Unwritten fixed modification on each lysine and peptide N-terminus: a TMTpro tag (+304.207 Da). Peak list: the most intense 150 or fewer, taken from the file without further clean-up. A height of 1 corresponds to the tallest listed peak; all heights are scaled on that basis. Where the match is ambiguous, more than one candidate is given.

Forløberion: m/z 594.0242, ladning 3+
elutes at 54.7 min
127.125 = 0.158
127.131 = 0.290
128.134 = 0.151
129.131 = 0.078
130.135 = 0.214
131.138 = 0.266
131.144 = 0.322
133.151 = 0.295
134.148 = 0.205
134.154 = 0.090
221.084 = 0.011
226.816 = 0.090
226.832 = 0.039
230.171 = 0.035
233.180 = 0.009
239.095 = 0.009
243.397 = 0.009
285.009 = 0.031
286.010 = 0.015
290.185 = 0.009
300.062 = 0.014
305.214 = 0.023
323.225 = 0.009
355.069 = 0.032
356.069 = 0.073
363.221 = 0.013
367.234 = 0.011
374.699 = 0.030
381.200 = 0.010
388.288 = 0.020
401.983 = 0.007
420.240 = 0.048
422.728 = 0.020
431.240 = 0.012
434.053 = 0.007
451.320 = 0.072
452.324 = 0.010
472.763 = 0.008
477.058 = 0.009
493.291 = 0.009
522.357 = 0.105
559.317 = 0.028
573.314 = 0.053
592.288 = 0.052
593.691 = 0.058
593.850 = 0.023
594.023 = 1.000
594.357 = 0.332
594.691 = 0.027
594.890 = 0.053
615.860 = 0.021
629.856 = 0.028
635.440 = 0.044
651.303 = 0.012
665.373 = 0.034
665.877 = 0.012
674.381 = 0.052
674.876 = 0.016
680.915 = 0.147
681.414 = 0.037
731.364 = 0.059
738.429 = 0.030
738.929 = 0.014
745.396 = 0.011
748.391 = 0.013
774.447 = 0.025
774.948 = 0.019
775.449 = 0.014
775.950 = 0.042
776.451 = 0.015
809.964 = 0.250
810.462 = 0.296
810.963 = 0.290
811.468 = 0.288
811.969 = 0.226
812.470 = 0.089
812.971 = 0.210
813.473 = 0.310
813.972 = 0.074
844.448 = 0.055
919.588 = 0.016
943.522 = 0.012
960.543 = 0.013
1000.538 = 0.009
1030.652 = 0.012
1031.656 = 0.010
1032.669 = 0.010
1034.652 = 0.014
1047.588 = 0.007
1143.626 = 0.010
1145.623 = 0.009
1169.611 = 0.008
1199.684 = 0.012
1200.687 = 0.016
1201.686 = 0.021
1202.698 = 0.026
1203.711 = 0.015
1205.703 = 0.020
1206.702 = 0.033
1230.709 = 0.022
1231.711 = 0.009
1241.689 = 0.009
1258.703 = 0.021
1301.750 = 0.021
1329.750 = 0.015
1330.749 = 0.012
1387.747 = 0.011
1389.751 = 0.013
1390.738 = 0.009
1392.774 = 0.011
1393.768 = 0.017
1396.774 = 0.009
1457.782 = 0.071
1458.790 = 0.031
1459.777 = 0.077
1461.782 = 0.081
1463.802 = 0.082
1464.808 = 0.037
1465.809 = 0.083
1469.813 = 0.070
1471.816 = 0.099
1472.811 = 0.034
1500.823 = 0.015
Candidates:
  DGDRLVGQIAK (99%)
Chemical formula: C65[13C]14H136N18[15N]4O23 | Calculated mass: 1779.0500 Da | Error: +0.4 ppm | Matched intensity: 53% | Bond coverage: 8 of 10 | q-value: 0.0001 | Protein: Chaperone protein DnaK (dnaK, Q6MNF8) | Precursor neutral mass: 1779.051 Da
Ion assignments:
reporter ion 127.125
reporter ion 127.131
reporter ion 128.134
reporter ion 129.131
reporter ion 130.135
reporter ion 131.138
reporter ion 131.144
reporter ion 133.151
reporter ion 134.148
reporter ion 134.154
tag ion 305.214
b4²⁺ 374.699
b1 420.240
b5-NH3²⁺ 422.728
b5²⁺ 431.240
y1 451.320
y1 13C 452.324
y2 522.357
b8²⁺ 573.314
b3 592.288
precursor³⁺ 594.023
precursor³⁺ 13C 594.357
precursor³⁺ 13C2 594.691
b9²⁺ 629.856
y3 635.440
b10²⁺ 665.373
b10²⁺ 13C 665.877
y10²⁺ 680.915
y10²⁺ 13C 681.414
b4-NH3 731.364
b4 748.391
b5-NH3 844.448
y6 919.588
b6-NH3 943.522
b6 960.543
b7-NH3 1000.538
y7 1032.669
b8 1145.623
a9 1230.709
a9 13C 1231.711
b9-NH3 1241.689
b9 1258.703
a10 1301.750
b10 1329.750
b10 13C 1330.749

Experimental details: The sample comes from Bdellovibrio bacteriovorus HD100. Recorded for this sample: strain: HD100 and K-12 MG1655; material: cell pellet; genotype: wild type; medium: Ca/HEPES buffer. Digestion: trypsin. The mass spectrometer was Orbitrap Fusion Lumos.